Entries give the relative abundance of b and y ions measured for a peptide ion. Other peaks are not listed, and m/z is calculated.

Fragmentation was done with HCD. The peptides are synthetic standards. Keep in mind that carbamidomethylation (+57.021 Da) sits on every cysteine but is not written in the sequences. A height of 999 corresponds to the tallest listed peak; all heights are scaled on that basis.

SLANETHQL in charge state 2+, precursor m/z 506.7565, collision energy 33
132.102[20] <y1>; 201.123[959] <b2>; 260.160[110] <y2>; 272.160[120] <b3>; 386.203[20] <b4>; 397.219[490] <y3>; 498.267[290] <y4>; 515.246[20] <b5>; 627.310[170] <y5>; 741.353[410] <y6>;
753.353[20] <b7>; 812.390[999] <y7>

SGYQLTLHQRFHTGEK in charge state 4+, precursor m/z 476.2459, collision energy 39
145.061[460] <b2>; 147.113[999] <y1>; 276.155[160] <y2>; 286.145[40] <y5^2>; 308.124[90] <b3>; 333.177[430] <y3>; 380.528[120] <y9^3>; 418.223[80] <y10^3>; 434.225[639] <y4>; 436.183[40] <b4>;
437.730[80] <y7^2>; 451.906[60] <y11^3>; 501.759[190] <y8^2>; 570.289[809] <y9^2>; 571.283[230] <y5>; 626.831[310] <y10^2>; 677.355[480] <y11^2>; 718.352[90] <y6>; 733.897[400] <y12^2>; 763.398[50] <b7>;
797.926[90] <y13^2>; 874.453[180] <y7>; 1002.512[200] <y8>; 1139.570[190] <y9>

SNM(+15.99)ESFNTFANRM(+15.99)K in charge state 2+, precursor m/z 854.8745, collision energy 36
147.113[72] <y1>; 202.082[999] <b2>; 294.148[60] <y2>; 349.118[541] <b3>; 478.160[180] <b4>; 499.248[60] <y8^2>; 564.292[241] <y4>; 565.192[60] <b5>; 616.298[60] <y10^2>; 635.329[409] <y5>;
782.398[541] <y6>; 883.445[433] <y7>; 997.488[493] <y8>; 1144.557[241] <y9>; 1231.589[253] <y10>; 1360.631[72] <y11>

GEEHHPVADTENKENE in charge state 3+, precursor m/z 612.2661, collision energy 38
148.060[170] <y1>; 187.071[340] <b2>; 262.103[120] <y2>; 295.620[80] <b5^2>; 316.114[20] <b3>; 344.146[190] <b6^2>; 391.146[20] <y3>; 393.680[350] <b7^2>; 429.199[130] <b8^2>; 453.173[340] <b4>;
486.712[260] <b9^2>; 519.241[200] <y4>; 537.236[70] <b10^2>; 590.232[999] <b5>; 601.757[50] <b11^2>; 623.283[20] <y11^2>; 633.284[180] <y5>; 658.779[40] <b12^2>; 687.284[80] <b6>; 691.813[10] <y12^2>;
760.342[20] <y13^2>; 762.326[70] <y6>; 786.353[130] <b7>; 787.348[50] <b14^2>; 857.390[60] <b8>; 863.374[90] <y7>; 972.417[80] <b9>; 978.401[40] <y8>; 1049.438[80] <y9>; 1073.465[20] <b10>;
1148.507[20] <y10>; 1202.507[20] <b11>; 1245.559[40] <y11>; 1316.550[10] <b12>

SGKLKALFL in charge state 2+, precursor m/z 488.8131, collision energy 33
132.102[609] <y1>; 145.061[130] <b2>; 273.156[230] <b3>; 279.170[999] <y2>; 293.190[30] <b6^2>; 296.197[10] <y5^2>; 349.732[180] <b7^2>; 386.240[500] <b4>; 416.786[120] <y7^2>; 423.266[280] <b8^2>;
445.297[110] <y8^2>; 463.292[20] <y4>; 514.335[150] <b5>; 585.372[300] <b6>; 591.386[200] <y5>; 698.456[519] <b7>; 704.471[250] <y6>; 832.565[50] <y7>; 845.524[260] <b8>; 889.587[10] <y8>

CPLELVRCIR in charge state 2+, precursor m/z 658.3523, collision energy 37
175.119[999] <y1>; 258.091[143] <b2>; 288.203[71] <y2>; 371.175[785] <b3>; 408.747[357] <y6^2>; 448.234[214] <y3>; 500.217[357] <b4>; 578.337[428] <y9^2>; 604.335[71] <y4>; 868.471[71] <b7>;
1028.502[214] <b8>

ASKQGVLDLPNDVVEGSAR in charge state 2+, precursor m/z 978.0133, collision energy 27
175.119[30] <y1>; 287.171[70] <b3>; 390.210[120] <y4>; 415.230[150] <b4>; 472.251[60] <b5>; 519.252[90] <y5>; 571.320[150] <b6>; 618.321[60] <y6>; 684.404[110] <b7>; 717.389[170] <y7>;
799.431[180] <b8>; 832.416[30] <y8>; 834.931[30] <y16^2>; 898.979[250] <y17^2>; 912.515[260] <b9>; 942.495[50] <y18^2>; 946.459[40] <y9>; 1043.512[999] <y10>; 1156.596[519] <y11>; 1238.638[50] <b12>;
1271.623[430] <y12>; 1337.706[30] <b13>; 1384.707[609] <y13>; 1436.774[20] <b14>; 1483.775[80] <y14>; 1540.797[380] <y15>; 1565.817[50] <b15>; 1668.855[110] <y16>